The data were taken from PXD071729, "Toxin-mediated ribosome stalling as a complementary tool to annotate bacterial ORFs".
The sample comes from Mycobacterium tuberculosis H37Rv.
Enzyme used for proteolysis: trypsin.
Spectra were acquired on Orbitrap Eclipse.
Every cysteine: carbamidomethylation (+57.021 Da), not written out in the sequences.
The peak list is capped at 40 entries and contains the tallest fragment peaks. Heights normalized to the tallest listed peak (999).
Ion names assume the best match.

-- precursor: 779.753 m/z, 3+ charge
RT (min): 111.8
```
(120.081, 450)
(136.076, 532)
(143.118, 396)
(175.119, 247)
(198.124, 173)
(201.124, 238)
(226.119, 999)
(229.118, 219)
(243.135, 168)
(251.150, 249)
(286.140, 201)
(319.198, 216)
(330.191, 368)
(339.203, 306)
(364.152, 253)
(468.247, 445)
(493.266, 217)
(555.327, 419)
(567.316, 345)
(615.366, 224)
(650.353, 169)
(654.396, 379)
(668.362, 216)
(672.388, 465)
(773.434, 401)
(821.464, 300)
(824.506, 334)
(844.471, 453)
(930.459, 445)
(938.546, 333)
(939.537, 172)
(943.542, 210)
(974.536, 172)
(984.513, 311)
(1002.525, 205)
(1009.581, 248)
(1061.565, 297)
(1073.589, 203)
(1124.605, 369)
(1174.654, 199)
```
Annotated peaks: 319.198 -> y3+, 555.327 -> y5+, 654.396 -> y6+, 824.506 -> y8+, 938.546 -> y9+, 1009.581 -> y10+, 1124.605 -> y11+, 201.124 -> y2-NH3+, 143.118 -> a2+, 339.203 -> internal IPQ, 364.152 -> internal TFD, 468.247 -> internal PQIE, 567.316 -> internal PQIEV, 668.362 -> internal PQIEVT, 120.081 -> F immonium
Leading candidate: GIPQIEVTFDIDANGIVHVTAK
ID confidence: 90%
Modified residues: none; Chemical formula: C105H169N27O33; Monoisotopic mass: 2336.2376 Da; Intensity explained: 39%; Cleavages seen: 7 of 21; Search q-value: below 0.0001; Species: Mycobacterium tuberculosis; Order not shown by the fragments: G1-I11, G15-I16, H18-V19, T20-K22